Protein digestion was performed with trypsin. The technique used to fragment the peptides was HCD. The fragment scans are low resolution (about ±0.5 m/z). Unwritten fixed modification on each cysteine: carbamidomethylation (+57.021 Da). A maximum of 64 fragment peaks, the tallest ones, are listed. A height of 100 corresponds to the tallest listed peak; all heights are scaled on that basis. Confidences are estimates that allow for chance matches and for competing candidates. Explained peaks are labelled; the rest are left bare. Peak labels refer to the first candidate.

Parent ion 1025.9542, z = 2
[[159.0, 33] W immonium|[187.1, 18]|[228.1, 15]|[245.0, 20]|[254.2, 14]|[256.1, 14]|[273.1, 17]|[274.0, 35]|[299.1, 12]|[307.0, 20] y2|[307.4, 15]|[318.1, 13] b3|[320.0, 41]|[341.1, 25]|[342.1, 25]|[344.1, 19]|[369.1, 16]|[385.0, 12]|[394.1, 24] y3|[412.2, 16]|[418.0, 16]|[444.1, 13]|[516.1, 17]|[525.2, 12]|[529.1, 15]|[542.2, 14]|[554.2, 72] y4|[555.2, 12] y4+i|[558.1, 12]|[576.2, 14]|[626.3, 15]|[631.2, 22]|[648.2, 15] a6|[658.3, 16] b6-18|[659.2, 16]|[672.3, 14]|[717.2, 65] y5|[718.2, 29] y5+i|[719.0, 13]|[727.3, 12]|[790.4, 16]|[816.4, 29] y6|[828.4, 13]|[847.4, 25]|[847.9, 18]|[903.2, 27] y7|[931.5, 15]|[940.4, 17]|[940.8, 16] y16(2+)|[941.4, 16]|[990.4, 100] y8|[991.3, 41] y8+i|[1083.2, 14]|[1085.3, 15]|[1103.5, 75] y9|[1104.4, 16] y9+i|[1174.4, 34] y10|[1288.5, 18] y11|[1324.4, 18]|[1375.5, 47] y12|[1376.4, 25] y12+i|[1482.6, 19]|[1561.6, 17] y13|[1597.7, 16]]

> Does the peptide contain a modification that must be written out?
No, there is none to report.

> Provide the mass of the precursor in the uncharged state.
By the relation M = (m/z − 1.00728) × 2, M is 2049.894 Da.

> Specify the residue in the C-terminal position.
K, lysine.

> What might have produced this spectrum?
GLFGDWSNAISSVYCSCK (0.99)

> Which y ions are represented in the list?
y2, y3, y4, y5, y6, y7, y8, y9, y10, y11, y12, y13 and y16.

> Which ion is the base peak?
At m/z 990.4 the ion is y8, which denotes the last 8 residues (SSVYCSCK), charge 1+.

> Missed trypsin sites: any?
It has none.

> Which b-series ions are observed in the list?
b3.